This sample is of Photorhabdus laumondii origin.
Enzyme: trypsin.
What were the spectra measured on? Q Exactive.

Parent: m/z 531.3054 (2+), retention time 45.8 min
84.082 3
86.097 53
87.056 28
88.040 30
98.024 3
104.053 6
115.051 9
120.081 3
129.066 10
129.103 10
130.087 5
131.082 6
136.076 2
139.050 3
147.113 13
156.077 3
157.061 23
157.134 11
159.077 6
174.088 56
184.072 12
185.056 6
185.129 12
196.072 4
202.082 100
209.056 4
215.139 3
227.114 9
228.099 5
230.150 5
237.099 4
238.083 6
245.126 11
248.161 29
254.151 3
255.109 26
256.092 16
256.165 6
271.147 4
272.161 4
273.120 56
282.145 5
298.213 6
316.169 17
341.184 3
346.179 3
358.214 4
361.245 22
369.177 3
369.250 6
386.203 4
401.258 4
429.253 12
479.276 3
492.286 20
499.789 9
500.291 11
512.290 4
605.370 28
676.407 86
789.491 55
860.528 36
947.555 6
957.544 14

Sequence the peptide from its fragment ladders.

The uncharged mass of the precursor at m/z 531.3054 (2+) is 1060.596 Da.

y series, C-terminal end first, starting from the mass of water plus a proton (19.018):
y1 147.113: +128.095 = K
y2 248.161: +101.048 = T
y3 361.245: +113.084 = L/I
y4 492.286: +131.041 = M
y5 605.370: +113.084 = L/I
y6 676.407: +71.037 = A
y7 789.491: +113.084 = L/I
y8 860.528: +71.037 = A
y9 947.555: +87.027 = S
Delta mass, final y ion to intact peptide (MH+): 114.05 = N

The b ladder begins at 1.007 (a proton) and is read from the N-terminus:
b2 202.082: +201.075 = possibly N + S (order not shown)
b3 273.120: +71.038 = A
b4 386.203: +113.083 = L/I

Match: NSAIALMLTK, calculated mass 1060.595 Da. Caveat: nothing in these steps tells L from I.

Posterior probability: 0.99
Matched peaks: K-NH3 immonium at 84.082, L/I immonium at 86.097, a1 at 87.056, M immonium at 104.053, y1-H2O at 129.103, y1-NH3 at 130.087, internal SA-CO at 131.082, y1 at 147.113, internal AI-CO at 157.134, internal SA at 159.077, a2 at 174.088, b2-H2O at 184.072, b2-NH3 at 185.056, internal AI at 185.129, b2 at 202.082, internal LT at 215.139, y2-H2O at 230.150, a3 at 245.126, y2 at 248.161, internal SAI-H2O at 254.151, b3-H2O at 255.109, b3-NH3 at 256.092, internal AIA at 256.165, internal SAI at 272.161, b3 at 273.120, internal IAL at 298.213, internal ALM at 316.169, internal MLT at 346.179, a4 at 358.214, y3 at 361.245, b4-NH3 at 369.177, internal AIAL at 369.250, b4 at 386.203, internal IALM at 429.253, y4 at 492.286, y5 at 605.370, y6 at 676.407, y7 at 789.491, y8 at 860.528, y9 at 947.555